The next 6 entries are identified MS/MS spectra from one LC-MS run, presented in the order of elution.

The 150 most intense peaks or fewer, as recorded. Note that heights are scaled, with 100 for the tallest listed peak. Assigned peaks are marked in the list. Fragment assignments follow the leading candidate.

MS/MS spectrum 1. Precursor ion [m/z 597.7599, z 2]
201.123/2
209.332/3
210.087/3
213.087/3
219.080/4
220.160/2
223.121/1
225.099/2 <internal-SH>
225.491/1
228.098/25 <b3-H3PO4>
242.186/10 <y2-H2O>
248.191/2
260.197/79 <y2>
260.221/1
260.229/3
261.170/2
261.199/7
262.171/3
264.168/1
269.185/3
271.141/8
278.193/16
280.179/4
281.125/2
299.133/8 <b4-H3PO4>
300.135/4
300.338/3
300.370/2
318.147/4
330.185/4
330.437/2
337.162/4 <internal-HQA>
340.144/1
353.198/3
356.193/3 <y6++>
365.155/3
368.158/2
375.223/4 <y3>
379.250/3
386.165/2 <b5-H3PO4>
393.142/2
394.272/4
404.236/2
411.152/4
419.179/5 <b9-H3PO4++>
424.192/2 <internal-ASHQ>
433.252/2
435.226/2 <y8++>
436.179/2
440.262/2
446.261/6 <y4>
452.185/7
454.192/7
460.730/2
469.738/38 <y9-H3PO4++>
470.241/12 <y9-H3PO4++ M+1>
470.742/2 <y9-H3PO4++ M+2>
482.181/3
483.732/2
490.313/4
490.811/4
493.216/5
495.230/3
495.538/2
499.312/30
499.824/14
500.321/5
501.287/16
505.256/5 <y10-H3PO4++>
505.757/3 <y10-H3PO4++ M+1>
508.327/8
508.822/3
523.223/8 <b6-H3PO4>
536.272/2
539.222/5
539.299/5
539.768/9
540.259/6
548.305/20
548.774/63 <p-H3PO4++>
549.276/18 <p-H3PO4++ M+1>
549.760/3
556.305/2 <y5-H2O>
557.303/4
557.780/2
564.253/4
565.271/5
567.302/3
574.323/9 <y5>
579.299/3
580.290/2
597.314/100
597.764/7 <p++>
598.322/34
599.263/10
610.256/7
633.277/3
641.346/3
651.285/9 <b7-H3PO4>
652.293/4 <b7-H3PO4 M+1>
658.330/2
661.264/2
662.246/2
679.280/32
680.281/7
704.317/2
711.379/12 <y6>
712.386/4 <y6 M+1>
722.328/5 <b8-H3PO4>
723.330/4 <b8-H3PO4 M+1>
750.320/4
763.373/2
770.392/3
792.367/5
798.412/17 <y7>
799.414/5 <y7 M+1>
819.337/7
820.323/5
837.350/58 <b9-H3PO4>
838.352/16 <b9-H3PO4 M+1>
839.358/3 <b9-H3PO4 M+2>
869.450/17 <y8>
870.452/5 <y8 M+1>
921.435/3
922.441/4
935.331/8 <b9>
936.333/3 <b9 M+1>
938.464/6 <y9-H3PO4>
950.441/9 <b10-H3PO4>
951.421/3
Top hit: SAS(ph)ASHQADIK (confident)
Elemental formula: C45H76N15O21P; Share of listed intensity explained: 48%; Order not shown by the fragments: S1-S3, I10-K11

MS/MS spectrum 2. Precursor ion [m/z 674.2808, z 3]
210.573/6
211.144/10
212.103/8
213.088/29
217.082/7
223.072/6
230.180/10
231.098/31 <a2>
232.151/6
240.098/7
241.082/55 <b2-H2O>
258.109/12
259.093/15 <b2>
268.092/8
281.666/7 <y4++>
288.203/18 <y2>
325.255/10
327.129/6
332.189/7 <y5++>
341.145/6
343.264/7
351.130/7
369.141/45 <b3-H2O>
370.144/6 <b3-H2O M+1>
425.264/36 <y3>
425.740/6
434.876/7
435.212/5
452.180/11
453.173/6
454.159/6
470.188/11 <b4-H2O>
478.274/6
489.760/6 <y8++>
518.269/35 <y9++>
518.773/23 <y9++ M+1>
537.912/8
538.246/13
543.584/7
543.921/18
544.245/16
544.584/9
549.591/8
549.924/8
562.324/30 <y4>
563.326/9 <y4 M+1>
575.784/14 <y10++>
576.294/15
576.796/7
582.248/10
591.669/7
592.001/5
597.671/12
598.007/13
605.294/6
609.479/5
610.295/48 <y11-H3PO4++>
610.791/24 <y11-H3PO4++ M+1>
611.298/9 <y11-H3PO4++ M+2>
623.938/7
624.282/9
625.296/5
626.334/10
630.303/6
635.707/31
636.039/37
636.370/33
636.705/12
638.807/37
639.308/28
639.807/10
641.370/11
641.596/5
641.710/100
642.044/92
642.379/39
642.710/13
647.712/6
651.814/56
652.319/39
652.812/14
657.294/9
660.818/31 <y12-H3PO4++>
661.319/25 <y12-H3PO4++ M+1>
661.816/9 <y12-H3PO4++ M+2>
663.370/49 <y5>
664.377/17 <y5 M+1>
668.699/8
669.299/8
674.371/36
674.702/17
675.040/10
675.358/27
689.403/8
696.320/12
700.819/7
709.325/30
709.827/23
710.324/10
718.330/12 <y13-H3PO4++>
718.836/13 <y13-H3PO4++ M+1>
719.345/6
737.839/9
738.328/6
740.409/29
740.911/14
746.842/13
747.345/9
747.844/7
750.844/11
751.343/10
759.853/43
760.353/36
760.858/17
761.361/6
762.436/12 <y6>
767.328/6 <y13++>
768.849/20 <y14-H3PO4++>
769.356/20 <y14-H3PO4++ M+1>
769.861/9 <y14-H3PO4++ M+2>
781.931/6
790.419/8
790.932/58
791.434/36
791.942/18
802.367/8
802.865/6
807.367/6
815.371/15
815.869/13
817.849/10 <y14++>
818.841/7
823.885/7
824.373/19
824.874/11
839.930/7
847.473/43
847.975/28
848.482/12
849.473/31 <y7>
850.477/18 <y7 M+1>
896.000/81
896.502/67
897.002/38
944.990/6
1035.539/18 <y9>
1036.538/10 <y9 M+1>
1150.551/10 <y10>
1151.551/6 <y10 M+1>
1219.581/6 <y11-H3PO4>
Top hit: EEQTDTS(ph)DGESVTHHIR (confident)
Elemental formula: C77H122N25O37P; Share of listed intensity explained: 29%; Order not shown by the fragments: D5-S7, I16-R17

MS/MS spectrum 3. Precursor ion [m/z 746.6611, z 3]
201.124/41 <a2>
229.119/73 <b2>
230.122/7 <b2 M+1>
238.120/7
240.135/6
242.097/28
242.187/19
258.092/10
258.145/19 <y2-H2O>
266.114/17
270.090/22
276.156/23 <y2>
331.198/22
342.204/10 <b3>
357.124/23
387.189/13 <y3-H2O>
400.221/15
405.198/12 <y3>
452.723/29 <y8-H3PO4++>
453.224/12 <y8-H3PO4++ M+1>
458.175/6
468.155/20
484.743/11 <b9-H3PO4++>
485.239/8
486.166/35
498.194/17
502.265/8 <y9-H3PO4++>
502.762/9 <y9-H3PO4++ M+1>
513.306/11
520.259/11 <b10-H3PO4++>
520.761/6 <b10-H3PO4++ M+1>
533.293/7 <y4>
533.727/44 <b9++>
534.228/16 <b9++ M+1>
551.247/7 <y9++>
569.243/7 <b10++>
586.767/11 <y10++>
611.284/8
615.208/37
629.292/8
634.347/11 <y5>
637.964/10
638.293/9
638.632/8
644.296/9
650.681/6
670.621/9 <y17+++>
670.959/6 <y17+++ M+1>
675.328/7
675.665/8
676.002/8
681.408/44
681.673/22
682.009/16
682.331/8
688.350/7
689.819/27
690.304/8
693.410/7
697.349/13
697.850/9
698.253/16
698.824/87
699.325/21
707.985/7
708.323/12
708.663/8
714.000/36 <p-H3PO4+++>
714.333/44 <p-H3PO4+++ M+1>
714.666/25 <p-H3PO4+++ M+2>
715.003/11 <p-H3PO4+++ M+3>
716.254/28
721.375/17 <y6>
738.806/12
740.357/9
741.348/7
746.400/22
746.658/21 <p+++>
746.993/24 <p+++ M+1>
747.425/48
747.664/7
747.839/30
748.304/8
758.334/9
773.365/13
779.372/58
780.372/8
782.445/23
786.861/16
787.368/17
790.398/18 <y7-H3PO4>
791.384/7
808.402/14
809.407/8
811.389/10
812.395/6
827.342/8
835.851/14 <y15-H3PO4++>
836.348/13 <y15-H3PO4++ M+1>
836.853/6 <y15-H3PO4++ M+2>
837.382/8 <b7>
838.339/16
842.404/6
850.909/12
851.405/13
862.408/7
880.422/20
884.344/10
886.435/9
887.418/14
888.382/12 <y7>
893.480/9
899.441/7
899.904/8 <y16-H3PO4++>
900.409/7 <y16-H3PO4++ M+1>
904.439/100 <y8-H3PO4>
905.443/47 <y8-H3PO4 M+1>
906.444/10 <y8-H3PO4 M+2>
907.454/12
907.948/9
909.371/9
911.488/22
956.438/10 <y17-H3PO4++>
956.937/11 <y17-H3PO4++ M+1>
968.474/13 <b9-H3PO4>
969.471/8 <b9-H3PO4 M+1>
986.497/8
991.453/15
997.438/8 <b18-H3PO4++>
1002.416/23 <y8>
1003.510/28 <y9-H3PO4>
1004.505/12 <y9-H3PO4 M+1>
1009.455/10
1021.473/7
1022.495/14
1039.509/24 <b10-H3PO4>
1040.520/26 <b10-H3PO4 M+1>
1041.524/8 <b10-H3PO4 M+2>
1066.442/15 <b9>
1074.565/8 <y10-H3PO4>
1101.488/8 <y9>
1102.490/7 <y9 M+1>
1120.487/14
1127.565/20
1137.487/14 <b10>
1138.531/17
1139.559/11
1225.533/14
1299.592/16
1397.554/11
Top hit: VELKS(ph)EANDAVNS(ph)STKEEK (probable)
Elemental formula: C85H146N24O42P2; Share of listed intensity explained: 43%; Order not shown by the fragments: V1-E2, K4-A7, N8-D9, E18-K19

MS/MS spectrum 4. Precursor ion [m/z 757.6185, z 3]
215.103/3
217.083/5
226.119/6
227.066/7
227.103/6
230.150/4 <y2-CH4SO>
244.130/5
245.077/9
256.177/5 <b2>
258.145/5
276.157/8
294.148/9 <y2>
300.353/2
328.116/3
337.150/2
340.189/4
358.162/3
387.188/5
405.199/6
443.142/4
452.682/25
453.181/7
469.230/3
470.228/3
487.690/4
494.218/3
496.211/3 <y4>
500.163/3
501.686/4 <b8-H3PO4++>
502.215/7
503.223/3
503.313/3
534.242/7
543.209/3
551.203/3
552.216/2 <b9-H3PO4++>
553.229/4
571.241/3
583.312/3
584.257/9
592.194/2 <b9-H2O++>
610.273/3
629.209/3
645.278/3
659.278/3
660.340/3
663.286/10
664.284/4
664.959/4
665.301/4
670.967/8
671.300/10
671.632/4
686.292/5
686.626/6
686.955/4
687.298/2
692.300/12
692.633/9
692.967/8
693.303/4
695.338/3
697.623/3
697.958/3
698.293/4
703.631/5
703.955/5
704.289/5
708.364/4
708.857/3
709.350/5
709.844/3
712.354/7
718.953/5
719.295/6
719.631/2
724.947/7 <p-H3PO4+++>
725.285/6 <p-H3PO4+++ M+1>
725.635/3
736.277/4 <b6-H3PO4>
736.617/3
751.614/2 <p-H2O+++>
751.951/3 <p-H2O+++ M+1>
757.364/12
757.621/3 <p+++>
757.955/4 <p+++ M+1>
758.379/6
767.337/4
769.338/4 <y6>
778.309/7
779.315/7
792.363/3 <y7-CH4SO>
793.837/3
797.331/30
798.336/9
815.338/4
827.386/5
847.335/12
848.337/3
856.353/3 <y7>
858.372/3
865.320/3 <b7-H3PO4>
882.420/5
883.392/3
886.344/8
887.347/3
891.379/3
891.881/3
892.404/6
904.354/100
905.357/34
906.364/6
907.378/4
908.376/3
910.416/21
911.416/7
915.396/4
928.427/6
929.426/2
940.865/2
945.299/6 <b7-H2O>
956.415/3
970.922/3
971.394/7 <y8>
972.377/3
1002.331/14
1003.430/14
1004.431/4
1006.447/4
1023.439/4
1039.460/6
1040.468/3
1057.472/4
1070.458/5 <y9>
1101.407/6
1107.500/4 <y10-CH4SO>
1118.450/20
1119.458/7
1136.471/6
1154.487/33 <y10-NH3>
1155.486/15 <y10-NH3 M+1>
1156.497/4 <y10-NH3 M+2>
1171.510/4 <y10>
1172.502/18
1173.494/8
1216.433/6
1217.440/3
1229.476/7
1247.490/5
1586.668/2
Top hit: RVS(ph)S(ph)DEEHTVDSC(cam)ISDM(ox)K (probable)
Elemental formula: C82H137N25O42P2S2; Share of listed intensity explained: 15%; Order not shown by the fragments: R1-V2, S3-H8, C13-I14, S15-D16, M17-K18

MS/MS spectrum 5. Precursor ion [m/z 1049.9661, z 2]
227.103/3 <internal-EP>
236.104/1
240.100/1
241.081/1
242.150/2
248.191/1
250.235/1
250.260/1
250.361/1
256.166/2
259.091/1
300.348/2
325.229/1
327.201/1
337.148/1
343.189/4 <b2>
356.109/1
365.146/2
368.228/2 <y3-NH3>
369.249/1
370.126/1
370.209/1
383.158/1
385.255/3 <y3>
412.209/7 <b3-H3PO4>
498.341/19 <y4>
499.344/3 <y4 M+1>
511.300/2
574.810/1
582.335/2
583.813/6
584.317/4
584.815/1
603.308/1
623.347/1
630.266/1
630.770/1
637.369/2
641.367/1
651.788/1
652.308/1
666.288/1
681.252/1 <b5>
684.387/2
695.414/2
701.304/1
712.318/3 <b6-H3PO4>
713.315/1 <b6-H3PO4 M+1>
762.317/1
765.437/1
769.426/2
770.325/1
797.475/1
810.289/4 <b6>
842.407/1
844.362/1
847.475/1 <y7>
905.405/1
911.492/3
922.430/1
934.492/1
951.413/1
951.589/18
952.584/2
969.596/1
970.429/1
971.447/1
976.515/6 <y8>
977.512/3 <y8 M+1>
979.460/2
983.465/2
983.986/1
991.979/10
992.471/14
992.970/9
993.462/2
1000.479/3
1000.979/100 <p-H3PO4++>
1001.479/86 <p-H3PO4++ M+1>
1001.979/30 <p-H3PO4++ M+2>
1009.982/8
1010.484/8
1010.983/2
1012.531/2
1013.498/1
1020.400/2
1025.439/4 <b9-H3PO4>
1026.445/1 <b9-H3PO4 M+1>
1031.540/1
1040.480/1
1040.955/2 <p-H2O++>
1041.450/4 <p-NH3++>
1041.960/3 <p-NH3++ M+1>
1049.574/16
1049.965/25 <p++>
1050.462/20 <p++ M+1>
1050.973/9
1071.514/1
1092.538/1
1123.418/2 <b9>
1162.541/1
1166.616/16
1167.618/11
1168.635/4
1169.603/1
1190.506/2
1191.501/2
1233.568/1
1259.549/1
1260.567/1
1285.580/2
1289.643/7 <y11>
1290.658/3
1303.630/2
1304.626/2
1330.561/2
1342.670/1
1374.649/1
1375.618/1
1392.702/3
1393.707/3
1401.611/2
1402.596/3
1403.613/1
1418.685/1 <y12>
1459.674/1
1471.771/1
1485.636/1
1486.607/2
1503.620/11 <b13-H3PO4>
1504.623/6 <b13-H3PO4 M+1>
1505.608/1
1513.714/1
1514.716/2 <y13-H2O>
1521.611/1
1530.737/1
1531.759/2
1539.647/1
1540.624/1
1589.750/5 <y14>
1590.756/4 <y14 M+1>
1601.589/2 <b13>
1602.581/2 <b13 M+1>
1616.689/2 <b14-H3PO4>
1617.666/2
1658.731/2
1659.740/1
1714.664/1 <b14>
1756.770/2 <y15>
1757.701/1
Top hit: RWS(ph)GNEPTDEFSDLPLR (probable)
Elemental formula: C88H132N25O33P; Share of listed intensity explained: 58%; Order not shown by the fragments: R1-W2, G4-N5, P7-D9, F11-D13, P15-R17

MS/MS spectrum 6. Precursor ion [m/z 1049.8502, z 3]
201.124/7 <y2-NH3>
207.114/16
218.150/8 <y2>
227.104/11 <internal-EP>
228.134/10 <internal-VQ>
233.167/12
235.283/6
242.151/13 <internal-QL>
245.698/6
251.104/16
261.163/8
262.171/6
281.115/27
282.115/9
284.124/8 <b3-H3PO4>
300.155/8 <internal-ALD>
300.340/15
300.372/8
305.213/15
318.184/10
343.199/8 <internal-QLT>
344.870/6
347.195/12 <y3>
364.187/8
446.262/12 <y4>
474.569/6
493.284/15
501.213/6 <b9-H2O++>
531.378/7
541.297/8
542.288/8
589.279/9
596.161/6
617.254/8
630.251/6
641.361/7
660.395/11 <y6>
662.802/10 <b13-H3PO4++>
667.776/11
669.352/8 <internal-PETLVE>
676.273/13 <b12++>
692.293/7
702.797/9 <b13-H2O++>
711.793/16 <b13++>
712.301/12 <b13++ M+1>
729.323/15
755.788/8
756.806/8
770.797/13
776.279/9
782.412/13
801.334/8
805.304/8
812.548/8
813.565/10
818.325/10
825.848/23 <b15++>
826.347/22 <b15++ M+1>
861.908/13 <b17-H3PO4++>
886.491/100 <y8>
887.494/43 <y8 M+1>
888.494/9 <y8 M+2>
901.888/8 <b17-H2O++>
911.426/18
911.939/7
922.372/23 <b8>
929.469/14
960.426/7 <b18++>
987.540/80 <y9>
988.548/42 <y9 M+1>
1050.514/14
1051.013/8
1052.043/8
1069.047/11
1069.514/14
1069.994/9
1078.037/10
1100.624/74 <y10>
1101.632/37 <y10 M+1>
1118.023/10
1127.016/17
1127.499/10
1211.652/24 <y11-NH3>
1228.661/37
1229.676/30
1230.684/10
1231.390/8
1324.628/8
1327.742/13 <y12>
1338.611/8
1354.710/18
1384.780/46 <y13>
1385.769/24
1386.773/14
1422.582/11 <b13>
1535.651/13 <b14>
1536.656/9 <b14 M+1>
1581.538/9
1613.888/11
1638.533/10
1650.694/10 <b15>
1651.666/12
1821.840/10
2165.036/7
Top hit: VDS(ph)PGRTEPC(cam)TAALDLGVQLTPETLVEAK (probable); else VDSPGRT(ph)EPC(cam)TAALDLGVQLTPETLVEAK (unlikely)
Localization is not certain.
Elemental formula: C131H220N35O50PS; Share of listed intensity explained: 51%; Order not shown by the fragments: V1-E8, P9-A12, P22-E23, T24-L25, A28-K29

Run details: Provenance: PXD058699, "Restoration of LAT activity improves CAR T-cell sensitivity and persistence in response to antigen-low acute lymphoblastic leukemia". Organism: Homo sapiens. Enzymatic digestion was performed using trypsin. Spectra were recorded on Q Exactive HF-X using HCD fragmentation.